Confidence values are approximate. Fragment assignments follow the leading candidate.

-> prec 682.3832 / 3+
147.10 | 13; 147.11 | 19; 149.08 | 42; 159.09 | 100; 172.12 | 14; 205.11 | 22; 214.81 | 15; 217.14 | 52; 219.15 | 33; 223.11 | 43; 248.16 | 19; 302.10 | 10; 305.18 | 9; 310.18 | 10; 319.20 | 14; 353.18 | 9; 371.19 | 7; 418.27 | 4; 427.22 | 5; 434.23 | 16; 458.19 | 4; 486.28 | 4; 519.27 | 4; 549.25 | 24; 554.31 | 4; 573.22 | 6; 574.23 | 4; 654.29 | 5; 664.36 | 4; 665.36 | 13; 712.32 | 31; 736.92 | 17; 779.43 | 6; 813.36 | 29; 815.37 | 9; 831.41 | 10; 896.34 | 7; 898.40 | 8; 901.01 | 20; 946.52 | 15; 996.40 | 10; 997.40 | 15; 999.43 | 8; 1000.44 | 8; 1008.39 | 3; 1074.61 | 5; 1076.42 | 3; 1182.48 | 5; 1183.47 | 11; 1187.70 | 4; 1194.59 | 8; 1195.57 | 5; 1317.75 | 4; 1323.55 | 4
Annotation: 147.11 y(1) +K; 305.18 y(3) +TG; 418.27 y(4) +L; 946.52 y(9); 1074.61 y(10) +K; 1187.70 y(11) +L; 736.92 y(14)^2 +GVE; 901.01 y(17)^2 +TNI; 217.14 a(2)
Likeliest peptide: MLTNIGVELKGDDKLLTGK
Match confidence: 90%
Modifications: none; Elemental formula: C89H157N23O29S; Monoisotopic mass: 2044.1238 Da; Matched intensity: 19%; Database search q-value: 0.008; Protein: Elongation factor 2 (PF3D7_1451100, Q8IKW5); Species: Plasmodium falciparum

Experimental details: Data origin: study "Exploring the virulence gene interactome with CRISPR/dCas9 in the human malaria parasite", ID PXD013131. Taxon: Plasmodium falciparum 3D7. Sample conditions: strain: 3D7. Protein cleavage by trypsin. Measured on Q Exactive HF-X (HCD).